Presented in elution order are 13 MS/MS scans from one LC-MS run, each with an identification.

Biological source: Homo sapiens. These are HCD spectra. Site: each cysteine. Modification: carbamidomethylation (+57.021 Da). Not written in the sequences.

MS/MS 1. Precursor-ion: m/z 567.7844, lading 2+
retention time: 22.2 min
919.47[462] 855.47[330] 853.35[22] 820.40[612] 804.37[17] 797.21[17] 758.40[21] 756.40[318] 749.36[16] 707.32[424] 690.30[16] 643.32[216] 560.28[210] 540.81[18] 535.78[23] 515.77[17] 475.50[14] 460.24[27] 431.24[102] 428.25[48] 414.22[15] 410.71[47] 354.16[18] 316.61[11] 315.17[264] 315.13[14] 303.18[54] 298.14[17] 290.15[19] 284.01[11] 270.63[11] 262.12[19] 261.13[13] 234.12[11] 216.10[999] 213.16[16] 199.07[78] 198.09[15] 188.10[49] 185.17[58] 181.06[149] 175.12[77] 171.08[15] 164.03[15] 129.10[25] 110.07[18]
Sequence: SQVLM[Oxidation]EQQR
ID confidence: very strong
Competing matches: nothing close
Theoretical neutral mass: 1133.5499 Da | Mass error: +3.8 ppm | Intensity explained: 90% | Protein's organism: Homo sapiens
Ion assignments: 216.10: b2; 820.40: y6; 919.47: y7; 707.32: y5; 855.47: y7-CH4SO; 756.40: y6-CH4SO; 315.17: b3; 643.32: y5-CH4SO; 560.28: y4; 431.24: y3; 199.07: b2-NH3; 175.12: y1; 185.17: internal VL-CO; 303.18: y2; 188.10: a2; 428.25: b4; 410.71: y6^2; 460.24: y7^2; 535.78: prec-CH4SO^2; 354.16: y5^2; 298.14: b3-NH3; 213.16: internal VL; 414.22: y3-NH3; 198.09: b2-H2O; 261.13: internal LM[Oxidation]

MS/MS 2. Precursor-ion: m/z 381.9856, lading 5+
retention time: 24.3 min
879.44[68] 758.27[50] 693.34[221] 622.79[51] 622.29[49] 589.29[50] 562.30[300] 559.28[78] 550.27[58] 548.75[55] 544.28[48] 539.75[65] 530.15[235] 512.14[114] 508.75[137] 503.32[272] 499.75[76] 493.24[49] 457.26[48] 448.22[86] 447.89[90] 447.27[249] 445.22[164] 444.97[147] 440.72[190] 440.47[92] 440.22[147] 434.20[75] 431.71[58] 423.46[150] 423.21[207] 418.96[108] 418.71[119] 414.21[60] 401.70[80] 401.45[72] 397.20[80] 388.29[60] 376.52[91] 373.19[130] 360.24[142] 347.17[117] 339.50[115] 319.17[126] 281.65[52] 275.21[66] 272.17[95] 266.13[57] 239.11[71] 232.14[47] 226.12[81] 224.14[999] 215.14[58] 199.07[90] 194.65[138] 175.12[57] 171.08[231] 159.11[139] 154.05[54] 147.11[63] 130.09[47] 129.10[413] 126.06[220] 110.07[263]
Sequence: ESSDKEITHSVMDSGRK
ID confidence: very strong
Competing matches: nothing close
Theoretical neutral mass: 1904.8898 Da | Mass error: +0.9 ppm | Intensity explained: 49% | Protein's organism: Homo sapiens
Ion assignments: 224.14: y4^2; 129.10: y1-H2O; 562.30: y5; 110.07: immonium H; 447.27: y4; 693.34: y6; 440.22: y8^2; 360.24: y3; 508.75: y9^2; 373.19: y10^3; 347.17: y6^2; 339.50: y9^3; 199.07: b2-H2O; 559.28: y10^2; 499.75: y9-H2O^2; 239.11: internal TH; 879.44: y8; 147.11: y1; 431.71: y8-NH3^2; 215.14: internal IT; 550.27: y10-H2O^2; 548.75: b10-H2O^2; 281.65: y5^2; 544.28: y5-H2O; 130.09: y1-NH3

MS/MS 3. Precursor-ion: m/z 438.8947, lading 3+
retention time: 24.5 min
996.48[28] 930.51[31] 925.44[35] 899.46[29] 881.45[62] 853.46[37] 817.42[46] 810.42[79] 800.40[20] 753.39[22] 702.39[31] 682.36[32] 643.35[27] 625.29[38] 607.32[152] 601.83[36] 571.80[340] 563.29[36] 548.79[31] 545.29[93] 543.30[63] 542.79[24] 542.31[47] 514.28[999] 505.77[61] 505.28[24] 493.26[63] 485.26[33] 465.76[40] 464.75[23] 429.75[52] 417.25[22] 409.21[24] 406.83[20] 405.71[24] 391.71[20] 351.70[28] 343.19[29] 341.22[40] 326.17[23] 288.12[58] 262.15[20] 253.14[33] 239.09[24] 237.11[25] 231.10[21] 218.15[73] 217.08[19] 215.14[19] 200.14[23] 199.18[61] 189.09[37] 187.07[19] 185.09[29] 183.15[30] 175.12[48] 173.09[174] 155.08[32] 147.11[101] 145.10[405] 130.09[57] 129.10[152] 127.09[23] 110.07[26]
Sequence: TADPLDREAQAK
ID confidence: very strong
Competing matches: nothing close
Theoretical neutral mass: 1313.6575 Da | Mass error: +3.6 ppm | Intensity explained: 69% | Protein's organism: Homo sapiens
Ion assignments: 514.28: y9^2; 145.10: a2; 571.80: y10^2; 173.09: b2; 129.10: y1-H2O; 607.32: y11^2; 147.11: y1; 218.15: y2; 505.77: y9-NH3^2; 288.12: b3; 130.09: y1-NH3; 817.42: y7; 465.76: y8^2; 682.36: internal PLDREA; 155.08: b2-H2O; 930.51: y8; 702.39: y6; 343.19: y9^3; 351.70: y6^2; 505.28: y9-H2O^2; 409.21: y7^2; 326.17: internal DPL; 200.14: y2-H2O; 417.25: y4; 800.40: y7-NH3; 187.07: internal AD

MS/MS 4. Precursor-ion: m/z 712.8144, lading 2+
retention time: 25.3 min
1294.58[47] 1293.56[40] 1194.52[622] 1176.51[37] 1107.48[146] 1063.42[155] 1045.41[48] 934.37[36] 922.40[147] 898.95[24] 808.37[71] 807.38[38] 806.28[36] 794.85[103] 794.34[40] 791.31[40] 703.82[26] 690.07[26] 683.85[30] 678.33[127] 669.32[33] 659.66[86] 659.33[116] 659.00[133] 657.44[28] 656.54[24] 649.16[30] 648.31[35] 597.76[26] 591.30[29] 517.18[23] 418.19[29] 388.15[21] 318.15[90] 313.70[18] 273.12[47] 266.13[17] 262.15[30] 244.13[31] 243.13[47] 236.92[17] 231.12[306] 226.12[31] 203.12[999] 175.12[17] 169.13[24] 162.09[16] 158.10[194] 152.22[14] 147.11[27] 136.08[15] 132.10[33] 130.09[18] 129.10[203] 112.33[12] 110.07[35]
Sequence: MVSGQDESSDKEI
ID confidence: very strong
Competing matches: nothing close
Theoretical neutral mass: 1423.6137 Da | Mass error: +0.4 ppm | Intensity explained: 60% | Protein's organism: Homo sapiens
Ion assignments: 203.12: a2; 1194.52: y11; 231.12: b2; 922.40: y8; 1107.48: y10; 678.33: y6; 318.15: b3; 243.13: y2-H2O; 273.12: internal SGQ; 807.38: y7; 1176.51: y11-H2O; 132.10: y1; 244.13: internal DK; 418.19: internal SSDK; 591.30: y5; 703.82: prec-H2O^2; 597.76: y11^2; 388.15: internal SGQD

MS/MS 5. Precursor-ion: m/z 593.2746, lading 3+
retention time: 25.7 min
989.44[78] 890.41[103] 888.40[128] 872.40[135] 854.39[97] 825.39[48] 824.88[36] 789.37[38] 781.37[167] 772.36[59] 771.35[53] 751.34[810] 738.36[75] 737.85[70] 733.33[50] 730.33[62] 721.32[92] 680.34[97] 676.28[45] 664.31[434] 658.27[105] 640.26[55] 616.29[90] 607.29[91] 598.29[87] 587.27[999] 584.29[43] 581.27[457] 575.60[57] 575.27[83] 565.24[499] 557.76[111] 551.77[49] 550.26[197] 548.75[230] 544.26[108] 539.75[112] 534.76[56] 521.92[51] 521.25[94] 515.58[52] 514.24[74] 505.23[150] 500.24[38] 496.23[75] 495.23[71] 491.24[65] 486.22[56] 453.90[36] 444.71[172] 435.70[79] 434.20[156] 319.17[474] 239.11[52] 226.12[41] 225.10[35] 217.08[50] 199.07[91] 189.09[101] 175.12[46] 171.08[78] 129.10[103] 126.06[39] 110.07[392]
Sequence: ESSDKEITHSVMDSGR
ID confidence: very strong
Competing matches: nothing close
Theoretical neutral mass: 1776.7948 Da | Mass error: +4.0 ppm | Intensity explained: 80% | Protein's organism: Homo sapiens
Ion assignments: 587.27: prec-H2O^3; 751.34: y7; 565.24: y5; 319.17: y3; 664.31: y6; 110.07: immonium H; 548.75: b10-H2O^2; 550.26: y15^3; 444.71: y8^2; 781.37: y14^2; 434.20: y4; 505.23: b9-H2O^2; 872.40: b8-H2O; 888.40: y8; 557.76: b10^2; 658.27: b6-H2O; 890.41: b8; 189.09: a2; 680.34: y12^2; 521.25: y14^3; 721.32: b13-H2O^2; 607.29: b11^2; 199.07: b2-H2O; 616.29: y11^2; 598.29: b11-H2O^2; 435.70: y8-H2O^2; 738.36: y13^2 13C; 514.24: b9^2; 495.23: y9^2; 737.85: y13^2; 730.33: b13^2; 772.36: y14-H2O^2; 486.22: y9-H2O^2; 771.35: b7-H2O; 239.11: internal TH; 217.08: b2; 733.33: y7-H2O; 551.77: y10^2; 825.39: y15^2 13C; 175.12: y1; 676.28: b6; 789.37: b7; 824.88: y15^2; 225.10: internal HS

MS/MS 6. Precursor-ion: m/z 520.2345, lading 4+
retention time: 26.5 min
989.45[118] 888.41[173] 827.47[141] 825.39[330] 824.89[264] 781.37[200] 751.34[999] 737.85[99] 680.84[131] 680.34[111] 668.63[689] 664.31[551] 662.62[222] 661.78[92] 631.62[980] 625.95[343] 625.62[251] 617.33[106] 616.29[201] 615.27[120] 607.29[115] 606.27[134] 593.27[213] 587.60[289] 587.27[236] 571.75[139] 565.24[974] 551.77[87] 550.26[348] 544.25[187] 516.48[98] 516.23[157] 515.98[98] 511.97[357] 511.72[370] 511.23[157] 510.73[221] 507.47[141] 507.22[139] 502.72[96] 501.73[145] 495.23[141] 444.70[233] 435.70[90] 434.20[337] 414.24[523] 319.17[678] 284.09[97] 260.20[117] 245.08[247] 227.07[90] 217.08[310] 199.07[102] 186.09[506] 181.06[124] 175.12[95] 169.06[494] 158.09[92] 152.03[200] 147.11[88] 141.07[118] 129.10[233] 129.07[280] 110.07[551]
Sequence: GQDESSDKEITHSVMDSGR
ID confidence: very strong
Competing matches: nothing close
Theoretical neutral mass: 2076.9018 Da | Mass error: +3.4 ppm | Intensity explained: 62% | Protein's organism: Homo sapiens
Ion assignments: 751.34: y7; 631.62: y17^3; 565.24: y5; 319.17: y3; 110.07: immonium H; 664.31: y6; 186.09: b2; 169.06: b2-NH3; 550.26: y15^3; 434.20: y4; 825.39: y15^2 13C; 217.08: internal ES; 824.89: y15^2; 245.08: internal DE; 444.70: y8^2; 593.27: y16^3; 616.29: y11^2; 781.37: y14^2; 888.41: y8; 516.23: prec-NH3^4 13C; 495.23: y9^2; 680.84: y12^2 13C; 989.45: y9; 607.29: y11-H2O^2; 680.34: y12^2; 199.07: internal ES-H2O; 737.85: y13^2; 516.48: prec-NH3^4 13C2; 515.98: prec-NH3^4; 284.09: b3-NH3; 175.12: y1; 158.09: a2; 227.07: internal DE-H2O; 435.70: y8-H2O^2; 551.77: y10^2

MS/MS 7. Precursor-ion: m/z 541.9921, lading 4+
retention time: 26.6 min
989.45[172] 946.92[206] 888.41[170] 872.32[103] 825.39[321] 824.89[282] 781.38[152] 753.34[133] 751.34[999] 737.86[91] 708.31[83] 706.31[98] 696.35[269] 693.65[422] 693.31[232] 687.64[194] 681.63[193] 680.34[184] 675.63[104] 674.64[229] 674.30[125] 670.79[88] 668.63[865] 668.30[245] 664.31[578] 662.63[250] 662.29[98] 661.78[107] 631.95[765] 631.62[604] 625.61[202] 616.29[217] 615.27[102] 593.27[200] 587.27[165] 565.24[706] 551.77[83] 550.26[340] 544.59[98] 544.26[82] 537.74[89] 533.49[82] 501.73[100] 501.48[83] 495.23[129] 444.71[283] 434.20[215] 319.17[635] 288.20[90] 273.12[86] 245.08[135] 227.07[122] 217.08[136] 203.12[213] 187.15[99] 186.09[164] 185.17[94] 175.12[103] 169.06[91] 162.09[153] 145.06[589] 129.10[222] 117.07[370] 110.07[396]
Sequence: SGQDESSDKEITHSVMDSGR
ID confidence: very strong
Competing matches: nothing close
Theoretical neutral mass: 2163.9339 Da | Mass error: +2.5 ppm | Intensity explained: 69% | Protein's organism: Homo sapiens
Ion assignments: 751.34: y7; 631.95: y17^3 13C; 565.24: y5; 319.17: y3; 631.62: y17^3; 145.06: b2; 664.31: y6; 693.65: y19^3 13C; 110.07: immonium H; 117.07: a2; 550.26: y15^3; 825.39: y15^2 13C; 444.71: y8^2; 824.89: y15^2; 693.31: y19^3; 674.64: y18^3 13C; 616.29: y11^2; 434.20: y4; 946.92: y17^2; 593.27: y16^3; 680.34: y12^2; 989.45: y9; 888.41: y8; 186.09: internal GQ; 781.38: y14^2; 217.08: internal ES; 245.08: internal DE; 495.23: y9^2; 674.30: y18^3; 227.07: internal DE-H2O; 175.12: y1; 737.86: y13^2; 273.12: b3; 551.77: y10^2

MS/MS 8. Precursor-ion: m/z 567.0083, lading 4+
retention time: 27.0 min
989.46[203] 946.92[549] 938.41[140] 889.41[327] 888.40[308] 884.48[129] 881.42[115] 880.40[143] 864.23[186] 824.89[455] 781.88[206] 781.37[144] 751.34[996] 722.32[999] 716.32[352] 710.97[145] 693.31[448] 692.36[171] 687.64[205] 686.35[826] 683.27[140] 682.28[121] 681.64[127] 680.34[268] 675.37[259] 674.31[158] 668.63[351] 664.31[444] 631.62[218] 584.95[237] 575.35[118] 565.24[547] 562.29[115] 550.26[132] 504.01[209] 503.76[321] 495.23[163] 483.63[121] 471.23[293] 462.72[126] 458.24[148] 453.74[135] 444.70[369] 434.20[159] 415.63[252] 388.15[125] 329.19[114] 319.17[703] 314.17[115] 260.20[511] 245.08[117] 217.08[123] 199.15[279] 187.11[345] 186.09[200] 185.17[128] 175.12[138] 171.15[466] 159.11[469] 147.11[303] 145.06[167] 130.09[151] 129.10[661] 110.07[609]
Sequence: VSGQDESSDKEITHSVMDSGR with an M+1 precursor
ID confidence: strong
Competing matches: nothing close
Theoretical neutral mass: 2263.0023 Da | Intensity explained: 57% | Protein's organism: Homo sapiens
Ion assignments: 722.32: y20^3; 751.34: y7; 319.17: y3; 110.07: immonium H; 946.92: y17^2; 565.24: y5; 159.11: a2; 824.89: y15^2; 693.31: y19^3; 664.31: y6; 444.70: y8^2; 187.11: b2; 889.41: y16^2; 888.40: y8; 680.34: y12^2; 631.62: y17^3; 781.88: y14^2 13C; 989.46: y9; 186.09: internal GQ; 145.06: internal SG; 495.23: y9^2; 434.20: y4; 674.31: y18^3; 781.37: y14^2; 880.40: y16-H2O^2; 938.41: y17-NH3^2; 175.12: y1; 550.26: y15^3; 388.15: internal SGQD; 217.08: internal ES; 245.08: internal DE

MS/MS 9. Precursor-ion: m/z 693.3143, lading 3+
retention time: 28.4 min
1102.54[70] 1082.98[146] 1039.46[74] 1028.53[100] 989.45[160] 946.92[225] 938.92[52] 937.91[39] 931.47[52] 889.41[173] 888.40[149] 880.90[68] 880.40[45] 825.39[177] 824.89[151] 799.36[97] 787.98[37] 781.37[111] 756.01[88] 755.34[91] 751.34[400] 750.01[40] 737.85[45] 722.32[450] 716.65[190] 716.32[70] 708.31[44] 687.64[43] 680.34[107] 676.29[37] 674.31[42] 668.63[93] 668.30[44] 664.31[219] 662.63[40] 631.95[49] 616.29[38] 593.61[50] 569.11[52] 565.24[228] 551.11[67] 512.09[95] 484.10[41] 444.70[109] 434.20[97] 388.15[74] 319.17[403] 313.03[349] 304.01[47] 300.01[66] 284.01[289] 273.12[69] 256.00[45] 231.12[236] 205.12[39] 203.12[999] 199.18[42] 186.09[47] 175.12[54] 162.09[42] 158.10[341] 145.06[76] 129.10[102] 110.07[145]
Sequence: GQDESSDKEITHSVMDSGR
ID confidence: strong
Competing matches: nothing close
Theoretical neutral mass: 2076.9018 Da | Mass error: +9.3 ppm | Intensity explained: 41% | Protein's organism: Homo sapiens
Ion assignments: 319.17: y3; 751.34: y7; 565.24: y5; 946.92: y17^2; 664.31: y6; 825.39: y15^2 13C; 889.41: y16^2; 989.45: y9; 824.89: y15^2; 888.40: y8; 110.07: immonium H; 781.37: y14^2; 444.70: y8^2; 680.34: y12^2; 434.20: y4; 1102.54: y10; 273.12: a3; 880.90: y16-NH3^2; 175.12: y1; 186.09: b2; 880.40: y16-H2O^2; 737.85: y13^2; 687.64: prec-NH3^3; 674.31: y18^3; 937.91: y17-H2O^2; 616.29: y11^2

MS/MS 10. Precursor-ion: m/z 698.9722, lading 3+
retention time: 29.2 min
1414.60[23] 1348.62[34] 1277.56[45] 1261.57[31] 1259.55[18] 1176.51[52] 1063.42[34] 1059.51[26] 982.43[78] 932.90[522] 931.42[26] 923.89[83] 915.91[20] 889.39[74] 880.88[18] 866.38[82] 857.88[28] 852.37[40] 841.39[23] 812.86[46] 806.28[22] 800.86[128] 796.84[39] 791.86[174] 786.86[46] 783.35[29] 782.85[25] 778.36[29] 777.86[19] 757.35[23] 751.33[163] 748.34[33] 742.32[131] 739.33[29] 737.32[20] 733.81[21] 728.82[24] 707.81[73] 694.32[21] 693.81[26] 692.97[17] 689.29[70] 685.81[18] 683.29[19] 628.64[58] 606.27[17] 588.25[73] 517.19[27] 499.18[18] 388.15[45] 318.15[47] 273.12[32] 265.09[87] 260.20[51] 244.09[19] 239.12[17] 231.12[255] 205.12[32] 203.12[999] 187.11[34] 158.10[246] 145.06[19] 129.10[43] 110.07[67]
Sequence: MVSGQDESSDKEITHSVMD
ID confidence: very strong
Competing matches: nothing close
Theoretical neutral mass: 2093.8881 Da | Mass error: +3.2 ppm | Intensity explained: 60% | Protein's organism: Homo sapiens
Ion assignments: 203.12: a2; 932.90: y17^2; 231.12: b2; 265.09: y2; 923.89: y17-H2O^2; 866.38: b16^2; 982.43: y18^2; 889.39: y16^2; 588.25: y5; 689.29: y6; 110.07: immonium H; 318.15: b3; 388.15: internal SGQD; 796.84: y14^2; 187.11: internal VS; 1348.62: y12; 273.12: internal SGQ; 1261.57: y11; 739.33: y13^2; 1059.51: y9; 931.42: y8; 915.91: b17^2; 244.09: internal QD; 145.06: internal SG; 692.97: prec-H2O^3; 239.12: internal TH

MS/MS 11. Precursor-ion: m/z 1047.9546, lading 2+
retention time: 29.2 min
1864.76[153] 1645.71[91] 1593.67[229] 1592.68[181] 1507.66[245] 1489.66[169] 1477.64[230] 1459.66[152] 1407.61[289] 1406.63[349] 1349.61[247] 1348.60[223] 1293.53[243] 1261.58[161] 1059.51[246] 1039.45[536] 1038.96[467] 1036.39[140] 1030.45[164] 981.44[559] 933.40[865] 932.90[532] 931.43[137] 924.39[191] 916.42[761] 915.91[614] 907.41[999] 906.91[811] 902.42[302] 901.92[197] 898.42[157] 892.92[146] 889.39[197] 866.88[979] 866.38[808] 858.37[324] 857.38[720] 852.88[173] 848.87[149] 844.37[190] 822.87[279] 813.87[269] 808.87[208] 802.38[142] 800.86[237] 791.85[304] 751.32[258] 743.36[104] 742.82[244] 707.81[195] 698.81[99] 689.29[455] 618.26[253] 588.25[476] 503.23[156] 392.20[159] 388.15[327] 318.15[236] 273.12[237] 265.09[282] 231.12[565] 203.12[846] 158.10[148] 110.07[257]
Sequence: MVSGQDESSDKEITHSVMD
ID confidence: very strong
Competing matches: nothing close
Theoretical neutral mass: 2093.8881 Da | Mass error: +3.1 ppm | Intensity explained: 80% | Protein's organism: Homo sapiens
Ion assignments: 907.41: b17-NH3^2; 866.88: b16^2 13C; 933.40: y17^2 13C; 203.12: a2; 906.91: b17-H2O^2; 866.38: b16^2; 916.42: b17^2 13C; 857.38: b16-H2O^2; 915.91: b17^2; 231.12: b2; 981.44: b18^2; 1039.45: prec-NH3^2; 932.90: y17^2; 588.25: y5; 1038.96: prec-H2O^2; 689.29: y6; 1406.63: b13; 388.15: internal SGQD; 265.09: y2; 822.87: b15^2; 813.87: b15-H2O^2; 110.07: immonium H; 618.26: b6; 1349.61: y12 13C; 1059.51: y9; 1507.66: b14; 1293.53: b12; 273.12: internal SGQ; 318.15: b3; 1477.64: y13; 1593.67: y14 13C; 1348.60: y12; 889.39: y16^2; 924.39: y17-NH3^2; 1592.68: y14; 1489.66: b14-H2O; 1261.58: y11; 503.23: b5; 1459.66: y13-H2O; 802.38: y7; 1036.39: b10; 931.43: y8

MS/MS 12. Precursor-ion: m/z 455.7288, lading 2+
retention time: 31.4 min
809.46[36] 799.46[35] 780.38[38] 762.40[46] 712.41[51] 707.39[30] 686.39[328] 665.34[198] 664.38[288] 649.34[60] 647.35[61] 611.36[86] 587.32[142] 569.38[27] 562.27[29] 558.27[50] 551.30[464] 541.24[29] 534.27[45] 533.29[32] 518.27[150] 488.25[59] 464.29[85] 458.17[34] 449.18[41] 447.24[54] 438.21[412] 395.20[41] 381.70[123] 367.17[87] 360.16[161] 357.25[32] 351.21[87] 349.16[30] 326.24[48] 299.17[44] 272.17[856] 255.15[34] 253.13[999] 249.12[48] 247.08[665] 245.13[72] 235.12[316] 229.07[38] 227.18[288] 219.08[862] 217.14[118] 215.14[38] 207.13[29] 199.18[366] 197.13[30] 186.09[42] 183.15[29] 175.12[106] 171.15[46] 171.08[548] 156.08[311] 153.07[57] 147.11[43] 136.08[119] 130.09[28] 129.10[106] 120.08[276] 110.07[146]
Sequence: DMLLANPH
ID confidence: very strong
Competing matches: nothing close
Theoretical neutral mass: 909.4378 Da | Mass error: +5.7 ppm | Intensity explained: 55% | Protein's organism: Homo sapiens
Ion assignments: 253.13: y2; 219.08: a2; 247.08: b2; 551.30: y5; 438.21: y4; 199.18: internal LL-CO; 235.12: y2-H2O; 156.08: y1; 227.18: internal LL; 664.38: y6; 360.16: b3; 110.07: immonium H; 367.17: y3; 647.35: y6-NH3; 534.27: y5-NH3; 299.17: internal LAN; 186.09: internal AN; 229.07: b2-H2O; 349.16: y3-H2O

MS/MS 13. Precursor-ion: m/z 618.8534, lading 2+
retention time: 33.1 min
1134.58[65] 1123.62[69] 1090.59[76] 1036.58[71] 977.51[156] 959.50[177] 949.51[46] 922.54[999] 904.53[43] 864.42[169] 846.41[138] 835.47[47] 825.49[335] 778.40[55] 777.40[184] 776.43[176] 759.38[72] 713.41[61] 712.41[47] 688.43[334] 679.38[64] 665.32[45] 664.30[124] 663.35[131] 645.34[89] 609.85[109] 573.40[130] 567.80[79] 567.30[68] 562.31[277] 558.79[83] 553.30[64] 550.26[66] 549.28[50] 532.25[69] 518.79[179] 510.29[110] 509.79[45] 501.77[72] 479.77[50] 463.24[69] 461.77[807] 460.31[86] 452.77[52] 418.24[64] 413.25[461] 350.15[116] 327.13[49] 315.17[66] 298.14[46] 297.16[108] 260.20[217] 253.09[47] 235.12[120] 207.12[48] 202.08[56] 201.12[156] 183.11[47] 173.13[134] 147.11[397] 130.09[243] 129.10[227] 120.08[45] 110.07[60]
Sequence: LSNPHDLSLLK
ID confidence: very strong
Competing matches: nothing close
Theoretical neutral mass: 1235.6874 Da | Mass error: +3.9 ppm | Intensity explained: 83% | Protein's organism: Homo sapiens
Ion assignments: 922.54: y8; 461.77: y8^2; 413.25: y7^2; 147.11: y1; 825.49: y7; 688.43: y6; 562.31: y10^2; 130.09: y1-NH3; 129.10: y1-H2O; 260.20: y2; 518.79: y9^2; 959.50: b9-H2O; 864.42: b8; 977.51: b9; 201.12: b2; 846.41: b8-H2O; 173.13: a2; 663.35: internal PHDLSL; 573.40: y5; 235.12: internal PH; 350.15: internal PHD; 510.29: y9-NH3^2; 609.85: prec-H2O^2; 297.16: b3-H2O; 460.31: y4; 1090.59: b10; 759.38: b7-H2O; 1036.58: y9; 532.25: b5-NH3; 1123.62: y10; 550.26: internal PHDLS; 315.17: b3; 553.30: y10-H2O^2; 110.07: immonium H; 202.08: internal SN; 452.77: y8-H2O^2; 549.28: b5; 207.12: internal PH-CO; 183.11: b2-H2O; 253.09: internal HD; 949.51: a9; 298.14: b3-NH3; 509.79: y9-H2O^2; 904.53: y8-H2O